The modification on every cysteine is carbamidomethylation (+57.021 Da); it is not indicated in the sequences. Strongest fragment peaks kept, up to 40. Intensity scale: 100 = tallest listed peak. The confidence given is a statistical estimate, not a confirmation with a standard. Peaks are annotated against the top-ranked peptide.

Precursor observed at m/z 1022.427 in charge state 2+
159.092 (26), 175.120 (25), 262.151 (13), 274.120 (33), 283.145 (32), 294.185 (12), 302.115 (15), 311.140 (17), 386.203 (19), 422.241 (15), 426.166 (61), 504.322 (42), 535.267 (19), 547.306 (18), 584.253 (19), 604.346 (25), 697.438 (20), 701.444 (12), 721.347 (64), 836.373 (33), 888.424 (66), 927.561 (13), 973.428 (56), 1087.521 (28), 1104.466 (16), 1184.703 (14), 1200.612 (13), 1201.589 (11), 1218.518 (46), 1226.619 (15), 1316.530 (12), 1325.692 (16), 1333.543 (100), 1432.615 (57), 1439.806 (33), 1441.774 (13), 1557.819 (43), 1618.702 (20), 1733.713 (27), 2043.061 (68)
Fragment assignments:
- immonium W, 159.092
- y1, 175.120
- y2, 262.151
- internal DW-CO, 274.120
- a2, 283.145
- internal DW, 302.115
- b2, 311.140
- b3, 426.166
- y4, 535.267
- y5, 721.347
- y6, 836.373
- y7, 973.428
- y8, 1104.466
- y9, 1218.518
- y10-NH3, 1316.530
- y10, 1333.543
- y11, 1432.615
- y12, 1618.702
- y13, 1733.713
ID: YFDWVDNMHDWCISR
ID confidence: near certain
Next best: none
Modified residues: only the fixed ones
Elemental formula: C92H122N24O26S2
Cleavages seen: 12 of 14
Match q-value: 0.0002
Order not shown by the fragments: Y1-F2, C12-I13

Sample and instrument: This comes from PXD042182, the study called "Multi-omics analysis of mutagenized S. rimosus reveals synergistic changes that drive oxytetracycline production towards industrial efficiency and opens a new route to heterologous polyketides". Organism: Streptomyces rimosus subsp. rimosus. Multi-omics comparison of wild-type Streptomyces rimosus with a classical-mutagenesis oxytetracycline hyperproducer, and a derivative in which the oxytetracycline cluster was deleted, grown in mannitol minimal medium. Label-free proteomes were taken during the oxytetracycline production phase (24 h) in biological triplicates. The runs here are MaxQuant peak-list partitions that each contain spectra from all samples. Sample conditions: material: cells. Protease used: trypsin. The experiment used Q Exactive HF as its mass spectrometer. Fragment peaks have been charge-reduced to 1+ wherever their charge could be determined.